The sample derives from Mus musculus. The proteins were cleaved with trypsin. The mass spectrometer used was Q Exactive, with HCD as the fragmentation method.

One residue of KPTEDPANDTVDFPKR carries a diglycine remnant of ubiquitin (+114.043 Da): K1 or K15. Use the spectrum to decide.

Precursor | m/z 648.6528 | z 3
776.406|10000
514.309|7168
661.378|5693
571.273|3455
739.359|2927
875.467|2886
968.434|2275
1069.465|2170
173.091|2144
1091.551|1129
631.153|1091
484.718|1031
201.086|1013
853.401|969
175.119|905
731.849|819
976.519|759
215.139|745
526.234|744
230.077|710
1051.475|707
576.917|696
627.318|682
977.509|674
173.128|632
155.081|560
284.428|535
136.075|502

On the basis of y3 at 514.309, y4 at 661.378 and y5 at 776.406, the site that fits is K15, not K1. The site of modification is K15; the peptide is KPTEDPANDTVDFPK(+114.04)R.

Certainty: 0.99
Peaks accounted for: 776.406 y5, 514.309 y3, 661.378 y4, 571.273 b5, 739.359 b7, 875.467 y6, 968.434 b9, 1069.465 b10, 1091.551 y8, 484.718 b9^2+, 853.401 b8, 175.119 y1, 976.519 y7, 526.234 b10-H2O^2+, 230.077 internal-ND, 1051.475 b10-H2O